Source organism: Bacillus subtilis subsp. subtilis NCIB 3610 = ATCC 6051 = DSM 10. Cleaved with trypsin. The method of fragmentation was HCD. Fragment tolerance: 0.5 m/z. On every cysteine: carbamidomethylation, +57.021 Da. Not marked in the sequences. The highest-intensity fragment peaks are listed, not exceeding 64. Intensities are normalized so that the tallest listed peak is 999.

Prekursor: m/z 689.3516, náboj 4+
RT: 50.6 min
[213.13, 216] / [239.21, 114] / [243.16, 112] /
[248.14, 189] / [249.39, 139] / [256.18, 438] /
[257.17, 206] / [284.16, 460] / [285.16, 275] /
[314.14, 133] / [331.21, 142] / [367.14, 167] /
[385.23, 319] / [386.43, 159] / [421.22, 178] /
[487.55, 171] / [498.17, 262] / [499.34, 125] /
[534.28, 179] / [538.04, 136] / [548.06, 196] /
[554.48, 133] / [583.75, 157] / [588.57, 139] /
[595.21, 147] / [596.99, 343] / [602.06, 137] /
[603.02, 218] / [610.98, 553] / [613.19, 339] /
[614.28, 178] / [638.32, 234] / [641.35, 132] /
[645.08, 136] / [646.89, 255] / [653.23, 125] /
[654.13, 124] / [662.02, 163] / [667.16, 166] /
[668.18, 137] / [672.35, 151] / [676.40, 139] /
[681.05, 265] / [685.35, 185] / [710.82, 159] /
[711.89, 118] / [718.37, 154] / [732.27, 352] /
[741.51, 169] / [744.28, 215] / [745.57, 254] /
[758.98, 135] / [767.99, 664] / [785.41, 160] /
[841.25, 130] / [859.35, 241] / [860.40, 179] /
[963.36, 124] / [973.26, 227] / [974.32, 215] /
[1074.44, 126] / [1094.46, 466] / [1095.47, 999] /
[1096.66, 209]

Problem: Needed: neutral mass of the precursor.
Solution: (m/z − 1.00728) × 4 = 2753.377 Da.

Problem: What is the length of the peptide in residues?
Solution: Peptide length = 24 residues.

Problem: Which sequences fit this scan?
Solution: VLAHISKDENLIEAFTNDMDIHTK
ID confidence: almost certain

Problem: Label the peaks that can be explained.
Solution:
248.14,y2+ +TK
385.23,y3+ +H
498.17,y4+ +I
613.19,y5+ +D
744.28,y6+ +M
859.35,y7+ +D
973.26,y8+ +N
1074.44,y9+ +T
646.89,y11++ +AF
767.99,y13++ +IE
213.13,b2+ +VL
284.16,b3+ +A
421.22,b4+ +H
534.28,b5+ +I
554.48,b10++
610.98,b11++ +L
732.27,b13++ +IE
367.14,y3-H2O+
595.21,y5-H2O+
256.18,a3+
614.28,y5+ isotope

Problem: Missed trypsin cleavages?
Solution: Missed sites: 1, after K7.